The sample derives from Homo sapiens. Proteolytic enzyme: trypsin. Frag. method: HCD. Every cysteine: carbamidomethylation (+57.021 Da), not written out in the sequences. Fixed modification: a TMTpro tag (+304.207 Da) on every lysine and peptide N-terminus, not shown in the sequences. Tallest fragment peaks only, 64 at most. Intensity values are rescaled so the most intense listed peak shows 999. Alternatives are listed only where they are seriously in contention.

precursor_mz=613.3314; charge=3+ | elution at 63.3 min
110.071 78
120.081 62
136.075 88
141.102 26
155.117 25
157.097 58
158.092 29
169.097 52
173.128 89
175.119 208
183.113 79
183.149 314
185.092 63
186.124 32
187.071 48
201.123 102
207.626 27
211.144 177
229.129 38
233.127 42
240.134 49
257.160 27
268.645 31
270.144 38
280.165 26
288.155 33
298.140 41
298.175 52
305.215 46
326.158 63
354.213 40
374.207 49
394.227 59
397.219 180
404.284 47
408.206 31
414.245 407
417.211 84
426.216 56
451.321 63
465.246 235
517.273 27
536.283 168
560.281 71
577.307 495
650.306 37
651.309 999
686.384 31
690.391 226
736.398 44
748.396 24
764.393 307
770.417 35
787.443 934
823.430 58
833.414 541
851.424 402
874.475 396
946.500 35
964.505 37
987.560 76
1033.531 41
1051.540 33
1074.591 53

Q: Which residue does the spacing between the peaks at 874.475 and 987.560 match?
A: Spacing 113.085 -> leucine or isoleucine (L/I), residue mass 113.084.

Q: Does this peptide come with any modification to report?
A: None to report.

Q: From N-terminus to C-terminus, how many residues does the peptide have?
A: 14 amino acid residues.

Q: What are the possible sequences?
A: CADLSLSPIYPAAR
Confidence: 99%
Runners-up: none

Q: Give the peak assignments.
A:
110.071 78 unknown
120.081 62 unknown
136.075 88 imm(Y)
141.102 26 internal PA-CO
155.117 25 unknown
157.097 58 internal SP-CO
158.092 29 y(1)-NH3+
169.097 52 internal PA
173.128 89 internal LS-CO
175.119 208 y(1)+
183.113 79 internal LS-H2O
183.149 314 internal PI-CO
185.092 63 internal SP
186.124 32 unknown
187.071 48 internal AD
201.123 102 internal LS
207.626 27 y(4)++
211.144 177 internal PI
229.129 38 y(2)-NH3+
233.127 42 unknown
240.134 49 internal PAA
257.160 27 unknown
268.645 31 unknown
270.144 38 internal SLS-H2O
280.165 26 internal LSP-H2O
288.155 33 internal SLS
298.140 41 unknown
298.175 52 internal LSP
305.215 46 intact tag
326.158 63 unknown
354.213 40 unknown
374.207 49 internal PIY
394.227 59 y(7)++
397.219 180 y(4)-NH3+
404.284 47 unknown
408.206 31 unknown
414.245 407 y(4)+
417.211 84 unknown
426.216 56 unknown
451.321 63 unknown
465.246 235 b(1)+
517.273 27 unknown
536.283 168 b(2)+
560.281 71 y(5)-NH3+
577.307 495 y(5)+
650.306 37 unknown
651.309 999 b(3)+
686.384 31 unknown
690.391 226 y(6)+
736.398 44 a(4)+
748.396 24 unknown
764.393 307 b(4)+
770.417 35 y(7)-NH3+
787.443 934 y(7)+
823.430 58 a(5)+
833.414 541 b(5)-H2O+
851.424 402 b(5)+
874.475 396 y(8)+
946.500 35 b(6)-H2O+
964.505 37 b(6)+
987.560 76 y(9)+
1033.531 41 b(7)-H2O+
1051.540 33 b(7)+
1074.591 53 y(10)+

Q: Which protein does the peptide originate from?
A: DNA ligase 1 (LIG1, P18858), residues 846 to 859.

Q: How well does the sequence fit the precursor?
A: Since the calculated m/z is 613.3316, the error works out to -0.3 ppm.

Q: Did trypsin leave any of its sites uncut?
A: None present.